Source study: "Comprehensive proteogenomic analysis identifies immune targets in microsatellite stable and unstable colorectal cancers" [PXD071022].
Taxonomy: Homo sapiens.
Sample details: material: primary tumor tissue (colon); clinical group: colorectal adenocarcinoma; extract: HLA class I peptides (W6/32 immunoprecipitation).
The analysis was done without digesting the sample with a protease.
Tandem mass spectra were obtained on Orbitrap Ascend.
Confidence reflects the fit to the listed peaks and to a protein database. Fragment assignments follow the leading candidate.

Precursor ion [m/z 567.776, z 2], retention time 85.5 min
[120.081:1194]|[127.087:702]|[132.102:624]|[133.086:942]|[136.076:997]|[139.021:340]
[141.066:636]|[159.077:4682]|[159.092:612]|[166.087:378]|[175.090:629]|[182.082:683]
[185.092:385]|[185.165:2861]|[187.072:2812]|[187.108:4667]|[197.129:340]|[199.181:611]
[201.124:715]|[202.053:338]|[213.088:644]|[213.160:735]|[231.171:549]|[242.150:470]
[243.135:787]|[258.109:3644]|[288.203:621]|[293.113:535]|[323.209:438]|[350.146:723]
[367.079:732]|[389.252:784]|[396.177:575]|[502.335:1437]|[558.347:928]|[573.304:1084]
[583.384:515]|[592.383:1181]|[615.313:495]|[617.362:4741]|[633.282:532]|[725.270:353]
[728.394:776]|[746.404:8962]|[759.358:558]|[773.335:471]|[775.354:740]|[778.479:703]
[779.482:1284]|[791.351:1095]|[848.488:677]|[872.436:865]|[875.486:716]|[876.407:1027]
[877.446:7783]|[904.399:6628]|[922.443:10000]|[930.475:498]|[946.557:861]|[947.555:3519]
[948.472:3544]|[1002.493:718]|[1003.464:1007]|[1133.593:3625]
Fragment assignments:
* 746.40 = y6
* 877.45 = y7
* 617.36 = y5
* 159.08 = a2
* 258.11 = b3
* 187.07 = b2
* 502.34 = y4
* 389.25 = y3
* 728.39 = y6-H2O
* 1002.49 = y9-NH3
* 132.10 = y1
* 288.20 = y2
* 930.48 = y8-H2O
Hits:
#1 DAAMEDLTRL (0.99)
Calculated mass: 1133.5387 Da; Intensity explained: 37%; Cleavages seen: 8 of 9; Protein match: Eukaryotic translation initiation factor 3 subunit E (EIF3E, P60228); Observed mass: 1133.537 Da; Order taken from the database: D1-A2